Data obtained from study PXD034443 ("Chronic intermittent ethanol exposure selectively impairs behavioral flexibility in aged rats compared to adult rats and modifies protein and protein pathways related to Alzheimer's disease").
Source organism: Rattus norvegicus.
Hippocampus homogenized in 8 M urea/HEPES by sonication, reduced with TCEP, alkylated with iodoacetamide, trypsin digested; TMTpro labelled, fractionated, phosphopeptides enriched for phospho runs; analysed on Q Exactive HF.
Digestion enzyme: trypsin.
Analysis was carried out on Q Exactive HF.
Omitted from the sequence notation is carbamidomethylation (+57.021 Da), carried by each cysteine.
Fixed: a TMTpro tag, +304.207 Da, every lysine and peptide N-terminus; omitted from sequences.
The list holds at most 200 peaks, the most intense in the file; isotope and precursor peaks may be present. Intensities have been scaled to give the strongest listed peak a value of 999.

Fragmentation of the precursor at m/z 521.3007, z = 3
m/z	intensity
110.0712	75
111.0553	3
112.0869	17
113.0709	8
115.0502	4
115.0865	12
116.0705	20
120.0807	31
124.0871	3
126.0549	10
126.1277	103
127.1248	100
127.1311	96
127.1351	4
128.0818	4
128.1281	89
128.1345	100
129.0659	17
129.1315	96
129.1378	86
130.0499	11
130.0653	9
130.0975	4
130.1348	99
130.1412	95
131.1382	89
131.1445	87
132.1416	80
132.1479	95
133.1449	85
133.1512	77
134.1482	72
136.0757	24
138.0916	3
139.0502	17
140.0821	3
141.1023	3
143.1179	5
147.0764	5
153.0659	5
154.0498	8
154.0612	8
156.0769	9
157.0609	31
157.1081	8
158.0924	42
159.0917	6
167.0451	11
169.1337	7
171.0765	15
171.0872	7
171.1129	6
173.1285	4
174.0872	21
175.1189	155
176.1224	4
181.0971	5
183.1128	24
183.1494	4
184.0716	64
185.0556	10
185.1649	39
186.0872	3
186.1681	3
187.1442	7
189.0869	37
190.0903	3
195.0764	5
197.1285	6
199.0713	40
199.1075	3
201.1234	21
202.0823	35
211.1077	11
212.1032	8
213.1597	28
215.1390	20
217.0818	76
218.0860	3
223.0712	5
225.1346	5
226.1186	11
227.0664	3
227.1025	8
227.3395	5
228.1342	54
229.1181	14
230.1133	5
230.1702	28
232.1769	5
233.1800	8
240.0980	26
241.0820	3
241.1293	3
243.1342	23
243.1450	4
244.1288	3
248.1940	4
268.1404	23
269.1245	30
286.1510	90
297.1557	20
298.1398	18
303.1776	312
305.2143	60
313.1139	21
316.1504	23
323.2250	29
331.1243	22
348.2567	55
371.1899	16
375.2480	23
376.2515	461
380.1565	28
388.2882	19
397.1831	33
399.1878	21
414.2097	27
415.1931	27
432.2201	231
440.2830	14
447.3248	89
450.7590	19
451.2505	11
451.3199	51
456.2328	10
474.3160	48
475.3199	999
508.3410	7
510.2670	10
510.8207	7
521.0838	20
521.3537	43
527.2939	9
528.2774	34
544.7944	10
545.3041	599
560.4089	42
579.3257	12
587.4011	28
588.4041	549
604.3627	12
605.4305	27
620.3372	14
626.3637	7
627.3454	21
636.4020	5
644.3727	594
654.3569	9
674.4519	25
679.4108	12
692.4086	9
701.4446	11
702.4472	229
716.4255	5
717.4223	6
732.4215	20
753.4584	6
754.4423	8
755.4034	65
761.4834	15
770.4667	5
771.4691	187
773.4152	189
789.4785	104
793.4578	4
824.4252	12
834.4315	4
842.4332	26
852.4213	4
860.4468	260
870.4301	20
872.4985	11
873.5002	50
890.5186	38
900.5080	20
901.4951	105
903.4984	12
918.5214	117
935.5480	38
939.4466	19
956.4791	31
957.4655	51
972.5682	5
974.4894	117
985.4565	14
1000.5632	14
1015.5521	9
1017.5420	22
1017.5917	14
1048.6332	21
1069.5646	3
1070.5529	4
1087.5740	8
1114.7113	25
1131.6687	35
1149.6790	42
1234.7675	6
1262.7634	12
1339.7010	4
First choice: AVLNSEVLEQR
Reliability: secure, 99%
Formula: C61[13C]7H117N17[15N]2O22; Intensity explained: 83%; Backbone bonds with an ion: 10 of 10; Residues the ladder does not order: none
Identified fragments:
m/z 112.0869: imm R-NH3
m/z 126.1277: tag reporter
m/z 127.1248: tag reporter
m/z 127.1311: tag reporter
m/z 127.1351: tag reporter
m/z 128.1281: tag reporter
m/z 128.1345: tag reporter
m/z 129.1315: tag reporter
m/z 129.1378: tag reporter
m/z 130.1348: tag reporter
m/z 130.1412: tag reporter
m/z 131.1382: tag reporter
m/z 131.1445: tag reporter
m/z 132.1416: tag reporter
m/z 132.1479: tag reporter
m/z 133.1449: tag reporter
m/z 133.1512: tag reporter
m/z 134.1482: tag reporter
m/z 157.1081: y1-H2O
m/z 158.0924: y1-NH3
m/z 174.0872: internal NS-CO
m/z 175.1189: y1
m/z 176.1224: y1 M+1
m/z 184.0716: internal NS-H2O
m/z 185.1649: internal VL-CO
m/z 186.1681: internal VL-CO M+1
m/z 189.0869: internal SE-CO
m/z 190.0903: internal SE-CO M+1
m/z 199.0713: internal SE-H2O
m/z 201.1234: internal EV-CO
m/z 202.0823: internal NS
m/z 211.1077: internal EV-H2O
m/z 213.1597: internal VL
m/z 215.1390: internal LE-CO
m/z 217.0818: internal SE
m/z 218.0860: internal SE M+1
m/z 228.1342: internal LN
m/z 229.1181: internal EV
m/z 243.1342: internal LE
m/z 286.1510: y2-NH3
m/z 298.1398: internal SEV-H2O
m/z 303.1776: y2
m/z 305.2143: tag ion
m/z 313.1139: internal NSE-H2O
m/z 316.1504: internal SEV
m/z 331.1243: internal NSE
m/z 348.2567: a1
m/z 371.1899: internal LEQ
m/z 376.2515: b1
m/z 414.2097: y3-H2O
m/z 415.1931: y3-NH3
m/z 432.2201: y3
m/z 447.3248: a2
m/z 475.3199: b2
m/z 527.2939: y4-H2O
m/z 528.2774: y4-NH3
m/z 545.3041: y4
m/z 560.4089: a3
m/z 588.4041: b3
m/z 626.3637: y5-H2O
m/z 627.3454: y5-NH3
m/z 644.3727: y5
m/z 674.4519: a4
m/z 702.4472: b4
m/z 755.4034: y6-H2O
m/z 761.4834: a5
m/z 771.4691: b5-H2O
m/z 773.4152: y6
m/z 789.4785: b5
m/z 842.4332: y7-H2O
m/z 860.4468: y7
m/z 900.5080: b6-H2O
m/z 901.4951: b6-NH3
m/z 918.5214: b6
m/z 956.4791: y8-H2O
m/z 957.4655: y8-NH3
m/z 974.4894: y8
m/z 1000.5632: b7-NH3
m/z 1017.5917: b7
m/z 1069.5646: y9-H2O
m/z 1070.5529: y9-NH3
m/z 1087.5740: y9